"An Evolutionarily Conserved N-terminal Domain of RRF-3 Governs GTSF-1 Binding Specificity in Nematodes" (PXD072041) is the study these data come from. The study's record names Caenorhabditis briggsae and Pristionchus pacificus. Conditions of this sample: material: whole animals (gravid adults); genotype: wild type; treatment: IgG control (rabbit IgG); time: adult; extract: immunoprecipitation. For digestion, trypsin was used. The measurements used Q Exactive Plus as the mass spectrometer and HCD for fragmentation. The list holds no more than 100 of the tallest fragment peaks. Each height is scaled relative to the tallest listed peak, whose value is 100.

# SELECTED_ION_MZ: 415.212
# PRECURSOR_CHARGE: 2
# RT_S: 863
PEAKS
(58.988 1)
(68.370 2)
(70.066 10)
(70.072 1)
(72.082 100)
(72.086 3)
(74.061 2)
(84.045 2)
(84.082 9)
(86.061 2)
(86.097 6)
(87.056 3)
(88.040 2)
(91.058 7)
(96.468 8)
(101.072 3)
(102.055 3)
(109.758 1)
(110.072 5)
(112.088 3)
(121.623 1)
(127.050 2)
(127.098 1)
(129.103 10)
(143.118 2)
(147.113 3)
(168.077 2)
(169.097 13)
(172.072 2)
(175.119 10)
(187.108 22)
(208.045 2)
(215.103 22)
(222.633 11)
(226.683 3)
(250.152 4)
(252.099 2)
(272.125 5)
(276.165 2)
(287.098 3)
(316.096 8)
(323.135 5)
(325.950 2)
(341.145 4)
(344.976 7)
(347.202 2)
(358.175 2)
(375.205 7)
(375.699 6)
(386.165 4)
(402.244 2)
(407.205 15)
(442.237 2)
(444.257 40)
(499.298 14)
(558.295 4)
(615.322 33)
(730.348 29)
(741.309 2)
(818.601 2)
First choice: VDGNPATR, 99%
PTMs: none
Explained intensity: 67%
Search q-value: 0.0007
Protein: Basement membrane-specific heparan sulfate proteoglycan core protein (WBGene00099475, A0A8R1YA67)
Protein positions: 1782-1789
Peak assignments: imm(V) (72.082) | y4 (444.257) | y6 (615.322) | y7 (730.348) | b2 (215.103) | a2 (187.108) | PA internal (169.097) | y4²⁺ (222.633) | imm(P) (70.066) | y1 (175.119) | b3 (272.125) | y5 (558.295) | b4 (386.165) | DGN internal (287.098) | imm(N) (87.056) | imm(R-NH3) (112.088) | y3 (347.202) | imm(D) (88.040) | y2 (276.165) | a4 (358.175) | imm(T) (74.061) | GN internal (172.072)